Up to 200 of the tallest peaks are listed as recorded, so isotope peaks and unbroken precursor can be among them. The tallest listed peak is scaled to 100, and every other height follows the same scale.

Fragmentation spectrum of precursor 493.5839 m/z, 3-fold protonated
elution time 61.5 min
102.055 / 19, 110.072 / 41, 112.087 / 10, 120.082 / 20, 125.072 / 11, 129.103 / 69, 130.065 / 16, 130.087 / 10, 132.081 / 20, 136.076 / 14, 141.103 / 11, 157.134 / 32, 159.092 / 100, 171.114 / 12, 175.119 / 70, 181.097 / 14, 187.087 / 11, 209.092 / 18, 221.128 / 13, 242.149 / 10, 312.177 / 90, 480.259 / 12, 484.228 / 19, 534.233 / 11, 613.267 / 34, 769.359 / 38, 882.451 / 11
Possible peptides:
1. EPLWALGVEGDHR (prob. 99%)
Modifications: none
Theoretical neutral mass: 1477.7314 Da
Mass error: -1.0 ppm
Share of listed intensity explained: 64%
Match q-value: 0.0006
Observed mass: 1477.730 Da
Peak annotations:
175.119 y1 +R
312.177 y2 +H
484.228 y4 +GD
613.267 y5 +E
769.359 y7 +GV
882.451 y8 +L
209.092 b2-H2O
102.055 a1
171.114 internal LG
242.149 internal ALG
110.072 Imm-H
112.087 Imm-R-NH3
159.092 Imm-W

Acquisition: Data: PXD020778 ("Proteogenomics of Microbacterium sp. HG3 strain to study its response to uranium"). Sampled organism(s): Microbacterium sp. Experimental condition: strain: HG3. enzyme=trypsin. Measured on Q Exactive HF.